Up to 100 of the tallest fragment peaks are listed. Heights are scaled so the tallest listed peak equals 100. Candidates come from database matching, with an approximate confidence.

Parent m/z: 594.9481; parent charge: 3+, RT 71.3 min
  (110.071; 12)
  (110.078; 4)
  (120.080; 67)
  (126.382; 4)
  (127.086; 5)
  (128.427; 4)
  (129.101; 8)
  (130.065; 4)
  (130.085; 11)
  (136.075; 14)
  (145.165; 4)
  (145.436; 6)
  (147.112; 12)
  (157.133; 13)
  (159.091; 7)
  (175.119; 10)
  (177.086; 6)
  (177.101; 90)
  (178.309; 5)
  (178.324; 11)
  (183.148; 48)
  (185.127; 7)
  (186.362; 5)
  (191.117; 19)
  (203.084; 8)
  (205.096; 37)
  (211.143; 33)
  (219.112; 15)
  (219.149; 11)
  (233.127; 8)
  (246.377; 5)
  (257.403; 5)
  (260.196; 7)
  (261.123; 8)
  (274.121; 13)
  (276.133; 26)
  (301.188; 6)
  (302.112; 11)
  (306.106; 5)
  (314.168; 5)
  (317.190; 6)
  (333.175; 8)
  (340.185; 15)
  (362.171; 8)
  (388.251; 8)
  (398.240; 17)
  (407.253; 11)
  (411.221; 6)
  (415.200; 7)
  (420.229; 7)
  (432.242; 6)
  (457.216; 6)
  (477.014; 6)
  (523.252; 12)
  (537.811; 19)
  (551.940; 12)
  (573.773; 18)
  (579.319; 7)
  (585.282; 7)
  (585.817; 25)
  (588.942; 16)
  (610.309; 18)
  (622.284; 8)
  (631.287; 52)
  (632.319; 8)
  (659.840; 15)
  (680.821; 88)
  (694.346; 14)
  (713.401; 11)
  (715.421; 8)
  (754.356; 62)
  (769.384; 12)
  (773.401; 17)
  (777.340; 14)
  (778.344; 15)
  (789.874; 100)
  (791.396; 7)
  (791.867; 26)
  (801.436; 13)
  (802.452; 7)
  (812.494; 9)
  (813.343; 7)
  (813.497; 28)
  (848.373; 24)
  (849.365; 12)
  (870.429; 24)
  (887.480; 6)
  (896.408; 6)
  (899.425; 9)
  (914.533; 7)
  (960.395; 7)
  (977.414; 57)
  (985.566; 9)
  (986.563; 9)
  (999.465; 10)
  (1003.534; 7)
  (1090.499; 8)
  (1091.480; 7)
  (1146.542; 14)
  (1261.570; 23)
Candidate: GFAFVDFETHEDQLK 0.99
Molecular formula: C82H115N19O26; Precursor error: -2.0 ppm; Matched intensity: 48%; Bond coverage: 12 of 14; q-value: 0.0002; Observed mass: 1781.822 Da; Residues whose order the peaks leave open: G1-F2, E11-D12
Interpreted peaks: 110.071 [H immonium], 120.080 [F immonium], 129.101 [y1-H2O], 130.085 [y1-NH3], 147.112 [y1], 177.101 [a2], 191.117 [internal FA-CO], 205.096 [b2], 219.112 [internal FA], 260.196 [y2], 276.133 [b3], 362.171 [internal FVD], 388.251 [y3], 573.773 [y9²⁺], 588.942 [p-H2O³⁺], 622.284 [y10-H2O²⁺], 631.287 [y10²⁺], 632.319 [y5], 680.821 [y11²⁺], 754.356 [y12²⁺], 769.384 [y6], 789.874 [y13²⁺], 870.429 [y7], 999.465 [y8], 1146.542 [y9], 1261.570 [y10]

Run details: Organisms in this study: Yarrowia lipolytica and Rhodotorula toruloides. Enzyme used for proteolysis: trypsin. The peptide ions were fragmented by HCD.